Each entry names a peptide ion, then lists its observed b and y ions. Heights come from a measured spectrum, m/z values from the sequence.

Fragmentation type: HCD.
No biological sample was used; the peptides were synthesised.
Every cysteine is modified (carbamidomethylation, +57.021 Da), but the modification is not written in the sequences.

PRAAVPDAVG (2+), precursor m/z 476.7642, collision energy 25
175.11;120(y(2)) 354.20;100(b(7)²⁺) 389.71;509(b(8)²⁺) 439.25;100(b(9)²⁺)
458.22;70(y(5)) 495.30;210(b(5)) 707.38;160(b(7)) 778.42;999(b(8))

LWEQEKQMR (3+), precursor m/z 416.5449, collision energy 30
175.12;330(y(1)) 281.66;31(y(4)²⁺) 300.17;103(b(2)) 306.16;216(y(2))
346.18;21(y(5)²⁺) 410.21;124(y(6)²⁺) 434.22;443(y(3)) 474.73;525(y(7)²⁺)
562.31;360(y(4)) 567.77;999(y(8)²⁺) 691.36;474(y(5)) 819.41;566(y(6))
948.46;309(y(7))

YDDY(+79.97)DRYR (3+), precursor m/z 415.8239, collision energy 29
175.12;120(y(1)) 247.65;250(y(3)²⁺) 279.10;30(b(2)) 305.16;70(y(4)²⁺)
338.18;80(y(2)) 426.67;320(y(5)²⁺) 484.19;529(y(6)²⁺) 494.28;10(y(3))
541.70;999(y(7)²⁺)

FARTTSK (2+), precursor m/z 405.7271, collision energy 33
147.11;999(y(1)) 219.11;90(b(2)) 234.14;240(y(2)) 332.19;60(y(6)²⁺)
335.19;30(y(3)) 375.21;200(b(3)) 436.24;819(y(4)) 476.26;100(b(4))
577.31;290(b(5)) 592.34;220(y(5)) 663.38;490(y(6)) 664.34;390(b(6))